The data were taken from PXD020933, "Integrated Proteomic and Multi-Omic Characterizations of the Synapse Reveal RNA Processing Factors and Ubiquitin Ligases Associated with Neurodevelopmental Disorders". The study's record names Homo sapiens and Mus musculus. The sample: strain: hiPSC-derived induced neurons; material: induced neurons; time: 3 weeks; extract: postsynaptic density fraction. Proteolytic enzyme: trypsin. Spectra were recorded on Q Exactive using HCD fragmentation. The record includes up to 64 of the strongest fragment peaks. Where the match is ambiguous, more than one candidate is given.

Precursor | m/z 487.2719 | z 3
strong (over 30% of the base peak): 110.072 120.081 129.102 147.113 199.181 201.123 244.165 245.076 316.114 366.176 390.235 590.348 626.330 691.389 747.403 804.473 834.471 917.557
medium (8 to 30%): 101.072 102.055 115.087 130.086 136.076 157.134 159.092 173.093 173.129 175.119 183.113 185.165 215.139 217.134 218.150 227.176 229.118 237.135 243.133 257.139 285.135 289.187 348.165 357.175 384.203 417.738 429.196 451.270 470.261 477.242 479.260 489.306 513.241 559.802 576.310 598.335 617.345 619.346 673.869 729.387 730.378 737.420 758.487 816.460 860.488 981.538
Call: IEVHFPFTVTAAK
Match confidence: 99%
Calculated monoisotopic mass: 1458.7871 Da; Explained intensity: 54%
Labelled peaks: 120.081: Imm-F | 110.072: Imm-H | 834.471: y8 | 390.235: y4 | 590.348: y6 | 129.102: y1-H2O | 147.113: y1 | 201.123: y2-NH3 | 626.330: b5 | 366.176: internal EVH | 237.135: internal VH | 215.139: a2 | 479.260: b4 | 477.242: b8-H2O(2+) | 218.150: y2 | 489.306: y5 | 130.086: y1-NH3 | 285.135: internal HF | 102.055: Imm-E | 384.203: internal VHF | 981.538: y9 | 289.187: y3 | 243.133: b2 | 348.165: internal EVH-H2O | 451.270: a4 | 559.802: y10(2+) | 598.335: a5 | 816.460: y8-H2O | 417.738: y8(2+) | 737.420: y7 | 257.139: internal HF-CO | 173.093: internal TA
Another precursor seems to contribute: IDEAILITWTKR, 3+, precursor 486.95. Ions: 175.119: y1 | 229.118: b2 | 429.196: b4 | 691.389: y5 | 804.473: y6 | 917.557: y7